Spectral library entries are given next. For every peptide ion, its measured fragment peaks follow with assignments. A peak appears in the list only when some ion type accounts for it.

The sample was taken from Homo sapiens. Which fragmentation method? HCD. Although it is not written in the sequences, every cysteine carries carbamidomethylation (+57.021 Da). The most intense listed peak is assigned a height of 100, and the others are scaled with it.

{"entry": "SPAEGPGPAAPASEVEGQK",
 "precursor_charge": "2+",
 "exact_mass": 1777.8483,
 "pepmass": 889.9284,
 "peaks": [[129.101,4,"y1-18"],[147.112,6,"y1"],[155.081,4,"int. GP"],[157.097,10,"a2"],[169.096,5,"int. PA"],[185.092,12,"b2"],[238.118,8,"b3-18"],[256.128,18,"b3"],[258.144,2,"y2-17"],[298.138,9,"int. PAE"],[323.171,5,"int. PGPA"],[332.192,15,"y3"],[355.160,4,"int. PAEG"],[357.175,9,"a4"],[367.162,6,"b4-18"],[385.170,27,"b4"],[394.207,12,"int. PGPAA"],[424.180,10,"b5-18"],[442.192,24,"b5"],[461.235,13,"y4"],[560.307,8,"y5"],[578.256,8,"b7-18"],[592.301,12,"y12^2"],[596.267,11,"b7"],[613.281,2,"int. PASEVE"],[669.336,38,"y14^2"],[689.341,7,"y6"],[697.846,32,"y15^2"],[746.347,4,"b9-18"],[762.371,5,"y16^2"],[762.867,6,"y16^2 M+1"],[764.357,9,"b9"],[776.377,6,"y7"],[797.884,5,"y17^2"],[807.396,4,"a10"],[817.380,10,"b10-18"],[835.392,26,"b10"],[837.415,3,"y18-18^2"],[846.415,10,"y18^2"],[880.923,21,"precursor-18^2"],[926.457,4,"y9-18"],[927.447,4,"y9-17"],[944.465,100,"y9"],[1015.501,25,"y10"],[1086.542,4,"y11"],[1183.591,30,"y12"],[1240.614,16,"y13"],[1337.664,37,"y14"],[1394.685,32,"y15"],[1523.733,4,"y16"],[1594.763,4,"y17"]]}
Est. probability: 99%

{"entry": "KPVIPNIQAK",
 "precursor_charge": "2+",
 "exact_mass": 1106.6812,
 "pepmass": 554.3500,
 "peaks": [[129.104,25,"y1-18"],[130.088,4,"y1-17"],[147.114,9,"y1"],[169.135,17,"int. PV-28"],[197.130,36,"int. PV"],[200.141,3,"y2-18"],[208.146,3,"b2-18"],[209.131,4,"b2-17"],[212.105,8,"int. PN"],[218.152,12,"y2"],[226.157,13,"b2"],[307.216,15,"b3-18"],[308.199,2,"b3-17"],[310.216,16,"int. PVI"],[325.190,8,"int. IPN"],[325.227,8,"b3"],[328.201,5,"y3-18"],[329.184,5,"y3-17"],[335.701,2,"y6^2"],[346.212,7,"y3"],[392.244,2,"y7^2"],[410.320,3,"a4"],[420.301,4,"b4-18"],[421.288,2,"b4-17"],[438.312,26,"b4"],[453.249,10,"int. PNIQ"],[459.298,5,"y4"],[490.305,18,"y9^2"],[524.288,7,"int. PNIQA"],[545.349,16,"precursor-18^2"],[545.845,23,"precursor-17^2"],[573.342,3,"y5"],[632.384,2,"b6-17"],[634.398,3,"int. PVIPNI"],[649.411,8,"b6"],[653.371,5,"y6-17"],[670.395,100,"y6"],[762.492,6,"b7"],[783.480,29,"y7"],[882.549,18,"y8"],[890.554,5,"b8"],[961.593,4,"b9"],[979.603,39,"y9"]]}
Est. probability: 99%

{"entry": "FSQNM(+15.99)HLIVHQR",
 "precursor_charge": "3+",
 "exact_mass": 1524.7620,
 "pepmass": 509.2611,
 "peaks": [[110.072,9,"imm H"],[120.081,100,"imm F"],[175.119,13,"y1"],[207.113,22,"a2"],[216.098,7,"int. SQ"],[217.098,2,"b2-18"],[220.622,4,"y3^2"],[235.108,7,"b2"],[237.135,2,"int. VH"],[251.151,4,"int. HL"],[266.125,3,"int. HQ"],[270.156,2,"y4^2"],[286.151,3,"y2-17"],[303.178,14,"y2"],[423.212,4,"y3-17"],[440.237,33,"y3"],[451.771,10,"y7^2"],[493.288,4,"y8-64^2"],[525.287,2,"y8^2"],[539.306,46,"y4"],[550.310,6,"y9-64^2"],[582.310,5,"y9^2"],[635.363,3,"y5-17"],[637.831,8,"y10-17^2"],[652.391,49,"y5"],[657.856,20,"y11-64^2"],[681.345,2,"y11-17^2"],[689.855,11,"y11^2"],[748.449,2,"y6-17"],[761.303,2,"b6"],[765.475,28,"y6"],[902.534,16,"y7"],[985.569,4,"y8-64"],[1099.617,3,"y9-64"]]}
Est. probability: 99%